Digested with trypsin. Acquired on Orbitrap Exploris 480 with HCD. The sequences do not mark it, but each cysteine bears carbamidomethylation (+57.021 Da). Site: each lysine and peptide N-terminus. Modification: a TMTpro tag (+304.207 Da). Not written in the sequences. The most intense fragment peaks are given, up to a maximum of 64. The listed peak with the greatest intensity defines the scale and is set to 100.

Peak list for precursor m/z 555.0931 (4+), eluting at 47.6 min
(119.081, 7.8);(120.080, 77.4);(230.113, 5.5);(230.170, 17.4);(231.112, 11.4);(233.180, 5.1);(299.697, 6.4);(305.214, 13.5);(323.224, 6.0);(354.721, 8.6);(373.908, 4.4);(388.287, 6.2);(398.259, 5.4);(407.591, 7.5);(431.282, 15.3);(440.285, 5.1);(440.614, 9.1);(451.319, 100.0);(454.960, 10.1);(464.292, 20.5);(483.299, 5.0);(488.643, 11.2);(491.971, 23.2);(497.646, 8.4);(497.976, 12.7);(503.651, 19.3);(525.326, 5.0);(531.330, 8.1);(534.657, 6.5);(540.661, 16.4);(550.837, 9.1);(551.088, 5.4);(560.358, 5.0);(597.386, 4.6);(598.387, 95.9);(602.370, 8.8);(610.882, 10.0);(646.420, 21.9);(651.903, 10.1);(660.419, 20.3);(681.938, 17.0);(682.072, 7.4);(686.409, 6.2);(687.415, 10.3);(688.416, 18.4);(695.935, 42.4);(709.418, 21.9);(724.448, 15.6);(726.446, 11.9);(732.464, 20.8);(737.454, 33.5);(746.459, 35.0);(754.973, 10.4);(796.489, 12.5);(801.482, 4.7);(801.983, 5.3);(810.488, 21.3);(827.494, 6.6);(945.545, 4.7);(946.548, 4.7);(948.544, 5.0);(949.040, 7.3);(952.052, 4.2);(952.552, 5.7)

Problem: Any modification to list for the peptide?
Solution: The answer is no.

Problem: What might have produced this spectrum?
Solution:
  KRPETVATQFK, 99%

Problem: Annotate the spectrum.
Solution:
451.319 y1
598.387 y2
299.697 y2++
726.446 y3
827.494 y4
560.358 b4++
373.908 b4+++
610.882 b5++
407.591 b5+++
660.419 b6++
440.614 b6+++
695.935 b7++
464.292 b7+++
746.459 b8++
497.976 b8+++
810.488 b9++
540.661 b9+++
709.418 y3-NH3
602.370 b5-NH3++
651.903 b6-NH3++
687.415 b7-NH3++
737.454 b8-H2O++
801.482 b9-H2O++
550.837 precursor-NH3++++
230.113 internal-TQ
120.080 F immonium
305.214 cleaved tag
551.088 precursor-NH3++++ isotope
801.983 b9-H2O++ isotope

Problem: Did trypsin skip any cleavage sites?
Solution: The number of missed sites is 1: after K1.